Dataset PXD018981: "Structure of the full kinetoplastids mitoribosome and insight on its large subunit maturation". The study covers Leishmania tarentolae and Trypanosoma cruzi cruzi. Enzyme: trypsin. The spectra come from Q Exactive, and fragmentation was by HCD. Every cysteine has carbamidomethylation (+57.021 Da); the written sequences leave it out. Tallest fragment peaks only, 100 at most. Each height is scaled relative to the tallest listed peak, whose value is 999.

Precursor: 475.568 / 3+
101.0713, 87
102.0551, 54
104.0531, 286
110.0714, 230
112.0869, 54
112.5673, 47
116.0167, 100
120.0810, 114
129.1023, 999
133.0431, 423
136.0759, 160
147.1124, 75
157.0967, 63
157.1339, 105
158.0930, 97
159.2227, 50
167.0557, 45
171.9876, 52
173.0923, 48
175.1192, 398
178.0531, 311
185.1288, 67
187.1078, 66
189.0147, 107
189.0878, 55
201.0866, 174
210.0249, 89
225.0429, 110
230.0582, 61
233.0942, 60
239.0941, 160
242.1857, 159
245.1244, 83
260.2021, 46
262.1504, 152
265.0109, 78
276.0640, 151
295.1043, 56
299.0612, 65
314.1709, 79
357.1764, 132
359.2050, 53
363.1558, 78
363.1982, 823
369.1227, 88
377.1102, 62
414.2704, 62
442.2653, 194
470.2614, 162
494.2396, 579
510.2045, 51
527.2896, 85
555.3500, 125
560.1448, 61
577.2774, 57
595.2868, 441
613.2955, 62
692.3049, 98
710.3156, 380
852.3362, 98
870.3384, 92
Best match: LKEAICDTMTSR - 0.98
Modifications: only the fixed ones | Molecular formula: C57H101N17O21S2 | Bonds covered: 9 of 11 | Source protein: Transmembrane protein (LtaPh_2706600, A0A640KJ33) | Neutral mass: 1423.682 Da
Fragment assignments: 363.1982 [y3] | 494.2396 [y4] | 595.2868 [y5] | 133.0431 [immonium C(cam)] | 175.1192 [y1] | 710.3156 [y6] | 104.0531 [immonium M] | 442.2653 [b4] | 201.0866 [int(EA)] | 242.1857 [b2] | 262.1504 [y2] | 276.0640 [int(CD)] | 555.3500 [b5] | 157.1339 [int(AI-CO)] | 852.3362 [y7-H2O] | 692.3049 [y6-H2O] | 158.0930 [y1-NH3] | 870.3384 [y7] | 245.1244 [y2-NH3] | 314.1709 [int(EAI)] | 185.1288 [int(AI)] | 414.2704 [a4] | 377.1102 [int(CDT)] | 233.0942 [int(TM)] | 577.2774 [y5-H2O] | 189.0878 [int(TS)] | 112.0869 [immonium R-NH3] | 102.0551 [immonium E] | 173.0923 [int(EA-CO)]